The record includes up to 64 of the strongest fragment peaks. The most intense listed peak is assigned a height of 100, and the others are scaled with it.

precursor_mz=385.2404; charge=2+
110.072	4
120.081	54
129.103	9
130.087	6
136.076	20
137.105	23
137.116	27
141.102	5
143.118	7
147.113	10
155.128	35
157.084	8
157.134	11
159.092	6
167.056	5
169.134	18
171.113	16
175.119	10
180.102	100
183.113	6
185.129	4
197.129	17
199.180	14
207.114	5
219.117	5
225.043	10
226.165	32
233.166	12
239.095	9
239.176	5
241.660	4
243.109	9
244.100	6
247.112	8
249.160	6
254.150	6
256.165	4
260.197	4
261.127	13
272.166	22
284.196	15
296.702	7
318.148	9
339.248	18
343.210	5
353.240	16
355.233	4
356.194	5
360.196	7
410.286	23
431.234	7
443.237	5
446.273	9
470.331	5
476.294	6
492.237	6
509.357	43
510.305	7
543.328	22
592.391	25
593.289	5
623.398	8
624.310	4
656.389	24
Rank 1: LM(+15.99)VALAK(+8.01) [confident, 99%]
Molecular formula: C28[13C]6H64N6[15N]2O9S
Error: +0.5 ppm
Explained intensity: 37%
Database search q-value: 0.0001
Measured neutral mass: 768.466 Da
Explained peaks: 137.116 = y(1)-H2O; 155.128 = y(1); 197.129 = b(2)-CH4SO; 226.165 = y(2); 256.165 = int. ALA; 261.127 = b(2); 284.196 = int. VAL; 318.148 = int. M(+15.99)VA; 339.248 = y(3); 353.240 = prec-CH4SO++; 355.233 = int. VALA; 360.196 = b(3); 410.286 = y(4); 431.234 = b(4); 509.357 = y(5); 592.391 = y(6)-CH4SO; 656.389 = y(6)

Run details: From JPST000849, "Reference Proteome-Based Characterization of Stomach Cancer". organism=Homo sapiens. Sample conditions: strain: MKN-74; material: cells; health: stomach cancer; fraction: fraction 7. The digesting enzyme was trypsin. MS2 spectra: HCD, acquired on Q Exactive.